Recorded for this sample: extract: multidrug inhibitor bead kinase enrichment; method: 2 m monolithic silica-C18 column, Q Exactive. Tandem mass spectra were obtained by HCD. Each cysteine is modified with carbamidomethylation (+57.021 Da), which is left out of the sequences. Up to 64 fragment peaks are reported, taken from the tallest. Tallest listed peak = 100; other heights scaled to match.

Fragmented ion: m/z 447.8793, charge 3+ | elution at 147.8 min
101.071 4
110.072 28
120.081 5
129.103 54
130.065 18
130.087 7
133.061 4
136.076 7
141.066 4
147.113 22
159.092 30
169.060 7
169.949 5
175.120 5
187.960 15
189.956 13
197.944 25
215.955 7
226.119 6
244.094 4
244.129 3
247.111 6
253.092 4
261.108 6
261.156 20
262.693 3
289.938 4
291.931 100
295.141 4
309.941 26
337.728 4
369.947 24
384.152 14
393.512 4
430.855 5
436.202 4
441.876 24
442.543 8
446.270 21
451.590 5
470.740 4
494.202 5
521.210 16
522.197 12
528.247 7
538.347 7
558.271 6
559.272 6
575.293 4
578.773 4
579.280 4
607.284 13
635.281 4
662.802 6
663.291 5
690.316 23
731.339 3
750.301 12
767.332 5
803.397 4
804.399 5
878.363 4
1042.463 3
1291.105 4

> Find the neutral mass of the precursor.
Evaluating 3 × (m/z − 1.00728) gives 1340.616 Da.

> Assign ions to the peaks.
147.113  y1 +K
261.156  y2 +N
575.293  y4 +QW
690.316  y5 +D
803.397  y6 +I
470.740  y7^2+ +H
528.247  y8^2+ +D
578.773  y9^2+ +T
607.284  y10^2+ +G
767.332  b7
129.103  y1-H2O
130.087  y1-NH3
244.129  y2-NH3
558.271  y4-NH3
169.060  b2-NH3
384.152  b4-H2O
521.210  b5-H2O
522.197  b5-NH3
261.108  b5-H2O^2+
635.281  b6-NH3
750.301  b7-NH3
878.363  b8-NH3
101.071  a1
441.876  parent-H2O^3+
110.072  imm H
159.092  imm W
579.280  y9^2+ M+1

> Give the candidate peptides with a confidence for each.
QGTDHIDQWNK, confident, 99%

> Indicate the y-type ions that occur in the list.
y1, y2, y4, y5, y6, y7, y8, y9 and y10.

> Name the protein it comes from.
Mitogen-activated protein kinase 9 (MAPK9, P45984), residues 226 to 236.

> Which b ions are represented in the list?
b7.

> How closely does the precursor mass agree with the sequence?
With a calculated m/z of 447.8776, the error comes to +3.8 ppm.